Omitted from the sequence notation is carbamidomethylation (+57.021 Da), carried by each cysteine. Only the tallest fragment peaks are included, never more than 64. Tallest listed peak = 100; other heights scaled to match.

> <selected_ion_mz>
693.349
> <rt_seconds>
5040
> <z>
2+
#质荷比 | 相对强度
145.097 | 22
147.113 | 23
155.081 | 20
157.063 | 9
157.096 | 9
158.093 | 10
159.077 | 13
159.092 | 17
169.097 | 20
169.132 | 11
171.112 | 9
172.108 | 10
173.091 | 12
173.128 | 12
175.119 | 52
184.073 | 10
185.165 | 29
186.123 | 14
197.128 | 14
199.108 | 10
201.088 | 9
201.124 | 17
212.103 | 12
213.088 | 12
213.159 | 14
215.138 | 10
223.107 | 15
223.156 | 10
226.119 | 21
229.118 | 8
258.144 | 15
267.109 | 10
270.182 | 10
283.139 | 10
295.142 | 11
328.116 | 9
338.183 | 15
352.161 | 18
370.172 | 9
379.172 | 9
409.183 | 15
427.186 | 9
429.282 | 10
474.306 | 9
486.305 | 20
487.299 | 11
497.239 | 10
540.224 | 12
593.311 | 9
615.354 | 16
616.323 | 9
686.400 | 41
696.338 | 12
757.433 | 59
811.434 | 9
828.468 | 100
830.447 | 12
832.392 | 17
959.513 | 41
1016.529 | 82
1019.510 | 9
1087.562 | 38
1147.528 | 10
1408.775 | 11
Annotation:
ion	m/z
int(GP)	155.081
y1-17	158.093
int(PA)	169.097
y1	175.119
b3-18	184.073
int(GPA)	226.119
int(GPAG)	283.139
b5-18	352.161
b5	370.172
b6-18	409.183
b6	427.186
y4	487.299
b7-18	540.224
y5	615.354
y6	686.400
y7	757.433
y8-17	811.434
y8	828.468
y9	959.513
y10	1016.529
y11	1087.562
Proposed peptide: GSGPAGMAAAQQLAR (0.99)
Modifications: none; Formula: C56H96N20O19S; Calculated monoisotopic mass: 1384.6881 Da; Explained intensity: 53%; Backbone bonds with an ion: 9 of 14; Organism: Cupriavidus metallidurans; Neutral mass: 1384.683 Da

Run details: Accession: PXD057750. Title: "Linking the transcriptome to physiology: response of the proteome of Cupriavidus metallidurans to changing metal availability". Origin (species): Cupriavidus metallidurans CH34. Conditions of this sample: medium: Tris-buffered mineral salt medium with sodium gluconate. The protease used was trypsin. Fragmentation was carried out by HCD, with Orbitrap Exploris 480 as the instrument.